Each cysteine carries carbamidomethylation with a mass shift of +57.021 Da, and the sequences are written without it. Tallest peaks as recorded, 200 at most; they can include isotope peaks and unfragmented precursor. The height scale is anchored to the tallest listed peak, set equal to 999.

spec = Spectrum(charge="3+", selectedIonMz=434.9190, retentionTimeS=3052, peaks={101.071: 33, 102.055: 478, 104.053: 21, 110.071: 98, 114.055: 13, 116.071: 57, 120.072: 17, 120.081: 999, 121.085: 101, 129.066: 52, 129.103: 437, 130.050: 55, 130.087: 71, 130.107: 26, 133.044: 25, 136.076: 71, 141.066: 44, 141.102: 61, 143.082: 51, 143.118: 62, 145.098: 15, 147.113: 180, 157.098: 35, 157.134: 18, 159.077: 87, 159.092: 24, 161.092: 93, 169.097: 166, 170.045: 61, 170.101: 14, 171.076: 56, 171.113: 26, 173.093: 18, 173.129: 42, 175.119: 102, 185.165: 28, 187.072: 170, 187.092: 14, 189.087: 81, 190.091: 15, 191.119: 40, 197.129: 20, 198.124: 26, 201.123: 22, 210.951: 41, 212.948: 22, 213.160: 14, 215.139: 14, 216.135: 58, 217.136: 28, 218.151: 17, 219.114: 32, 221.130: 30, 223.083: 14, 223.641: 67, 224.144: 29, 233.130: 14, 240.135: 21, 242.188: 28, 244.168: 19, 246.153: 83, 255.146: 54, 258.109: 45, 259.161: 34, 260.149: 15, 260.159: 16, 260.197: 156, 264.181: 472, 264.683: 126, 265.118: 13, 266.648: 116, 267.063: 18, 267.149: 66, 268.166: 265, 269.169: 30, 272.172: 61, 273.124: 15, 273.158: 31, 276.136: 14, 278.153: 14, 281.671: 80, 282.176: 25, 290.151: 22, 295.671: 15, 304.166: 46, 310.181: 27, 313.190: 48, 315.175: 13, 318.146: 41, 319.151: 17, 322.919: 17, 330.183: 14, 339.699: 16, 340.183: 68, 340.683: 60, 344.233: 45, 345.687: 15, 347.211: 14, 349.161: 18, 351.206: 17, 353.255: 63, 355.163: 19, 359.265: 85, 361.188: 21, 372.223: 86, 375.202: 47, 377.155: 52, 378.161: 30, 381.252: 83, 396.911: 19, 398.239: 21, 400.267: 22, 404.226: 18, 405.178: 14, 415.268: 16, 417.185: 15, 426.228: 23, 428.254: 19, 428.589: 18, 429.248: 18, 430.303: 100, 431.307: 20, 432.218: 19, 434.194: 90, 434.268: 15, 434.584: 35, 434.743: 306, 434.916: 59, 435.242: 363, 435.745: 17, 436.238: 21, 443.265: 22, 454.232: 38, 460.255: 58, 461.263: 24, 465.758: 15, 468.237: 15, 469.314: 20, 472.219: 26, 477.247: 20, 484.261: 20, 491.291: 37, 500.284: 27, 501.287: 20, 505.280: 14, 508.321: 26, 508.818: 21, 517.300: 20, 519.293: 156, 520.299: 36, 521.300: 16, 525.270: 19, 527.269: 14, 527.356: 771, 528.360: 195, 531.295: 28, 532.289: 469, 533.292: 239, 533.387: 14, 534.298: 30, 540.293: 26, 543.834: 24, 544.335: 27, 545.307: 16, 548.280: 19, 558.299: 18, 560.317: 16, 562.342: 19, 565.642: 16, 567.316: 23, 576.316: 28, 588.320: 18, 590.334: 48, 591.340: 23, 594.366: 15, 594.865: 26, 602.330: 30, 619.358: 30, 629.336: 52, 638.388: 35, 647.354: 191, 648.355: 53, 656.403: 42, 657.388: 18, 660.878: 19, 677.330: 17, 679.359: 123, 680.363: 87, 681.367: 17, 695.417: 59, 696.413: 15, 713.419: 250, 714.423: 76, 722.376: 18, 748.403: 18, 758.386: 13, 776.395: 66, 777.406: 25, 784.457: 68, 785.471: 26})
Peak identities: 101.071 int AG-CO | 102.055 E immonium | 120.081 F immonium | 121.085 F immonium isotope | 129.066 int AG | 129.103 y1-H2O | 130.087 y1-NH3 | 130.107 y1-H2O isotope | 141.102 int PA-CO | 143.118 int AV-CO | 147.113 y1 | 157.098 int GV | 159.077 int GE-CO | 169.097 int PA | 170.101 int PA isotope | 171.113 int AV | 185.165 int VI-CO | 187.072 int GE | 191.119 int FA-CO | 198.124 b2-H2O | 213.160 int VI | 216.135 b2 | 219.114 int FA | 242.188 y2-H2O | 255.146 b3-H2O | 258.109 int AGE | 260.149 b5²⁺ | 260.197 y2 | 264.181 y5²⁺ | 264.683 y5²⁺ isotope | 268.166 int PAV | 269.169 int PAV isotope | 273.158 b3 | 276.136 int FAG | 295.671 b6²⁺ | 304.166 int GVF | 315.175 b7-H2O²⁺ | 355.163 int AGEP | 359.265 y3 | 372.223 b4 | 375.202 int GVFA | 381.252 int PAVI | 405.178 int FAGE | 429.248 precursor-NH3³⁺ | 430.303 y4 | 431.307 y4 isotope | 434.916 precursor³⁺ | 519.293 b5 | 520.299 b5 isotope | 521.300 b5 2nd isotope | 527.356 y5 | 528.360 y5 isotope | 590.334 b6 | 591.340 b6 isotope | 619.358 a7 | 629.336 b7-H2O | 638.388 y6-H2O | 647.354 b7 | 648.355 b7 isotope | 656.403 y6 | 695.417 y7-H2O | 713.419 y7 | 714.423 y7 isotope | 748.403 a8 | 758.386 b8-H2O | 776.395 b8 | 784.457 y8
Match: SKGVFAGEPAVIK (almost certain, 99%)
Modifications: none | Monoisotopic mass: 1301.7343 Da | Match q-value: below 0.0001 | Precursor neutral mass: 1301.735 Da | Residues whose order the peaks leave open: S1-K2

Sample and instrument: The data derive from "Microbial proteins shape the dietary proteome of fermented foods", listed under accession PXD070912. Experimental condition: material: tempeh; extract: SDS lysate, S-Trap tryptic peptides. Proteins were proteolysed with trypsin. The mass spectrometer used was Orbitrap Exploris 480, with HCD as the fragmentation method.